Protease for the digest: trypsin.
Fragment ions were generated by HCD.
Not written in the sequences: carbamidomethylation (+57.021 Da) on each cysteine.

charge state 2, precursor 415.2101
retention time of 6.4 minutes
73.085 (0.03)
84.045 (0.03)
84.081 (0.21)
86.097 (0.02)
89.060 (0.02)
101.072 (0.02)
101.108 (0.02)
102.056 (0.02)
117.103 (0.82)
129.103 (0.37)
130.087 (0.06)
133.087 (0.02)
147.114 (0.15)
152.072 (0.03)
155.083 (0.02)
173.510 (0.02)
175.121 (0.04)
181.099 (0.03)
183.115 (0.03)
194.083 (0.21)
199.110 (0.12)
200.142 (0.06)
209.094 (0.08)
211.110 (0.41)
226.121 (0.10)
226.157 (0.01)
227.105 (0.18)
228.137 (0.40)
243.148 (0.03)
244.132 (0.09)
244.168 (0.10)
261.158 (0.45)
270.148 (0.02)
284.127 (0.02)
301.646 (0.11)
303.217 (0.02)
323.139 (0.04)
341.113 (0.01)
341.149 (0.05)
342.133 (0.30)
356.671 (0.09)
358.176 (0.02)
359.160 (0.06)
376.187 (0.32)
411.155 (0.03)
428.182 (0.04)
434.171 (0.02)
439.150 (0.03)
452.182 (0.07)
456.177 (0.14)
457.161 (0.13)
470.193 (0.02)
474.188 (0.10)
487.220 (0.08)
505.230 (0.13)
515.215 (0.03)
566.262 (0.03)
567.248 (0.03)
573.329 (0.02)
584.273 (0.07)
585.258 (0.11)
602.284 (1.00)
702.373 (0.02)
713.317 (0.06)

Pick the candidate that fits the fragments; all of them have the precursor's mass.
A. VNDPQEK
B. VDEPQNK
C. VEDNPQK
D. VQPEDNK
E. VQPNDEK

Best fit: D
Matches (b and y ions) = 1 for A, 2 for B, 1 for C, 7 for D and 5 for E.

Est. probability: 99%
Peak annotations: 147.114 = y(1), 261.158 = y(2), 376.187 = y(3), 505.230 = y(4), 602.284 = y(5), 301.646 = y(5)++, 228.137 = b(2), 129.103 = y(1)-H2O, 130.087 = y(1)-NH3, 243.148 = y(2)-H2O, 244.132 = y(2)-NH3, 358.176 = y(3)-H2O, 359.160 = y(3)-NH3, 487.220 = y(4)-H2O, 584.273 = y(5)-H2O, 585.258 = y(5)-NH3, 713.317 = y(6)-NH3, 356.671 = y(6)-H2O++, 211.110 = b(2)-NH3, 200.142 = a(2), 199.110 = internal PE-CO, 209.094 = internal PE-H2O, 226.121 = internal QP, 227.105 = internal PE, 342.133 = internal PED, 456.177 = internal PEDN, 470.193 = internal QPED, 84.045 = imm. E-H2O, 84.081 = imm. K-NH3, 101.072 = imm. Q, 101.108 = imm. K, 102.056 = imm. E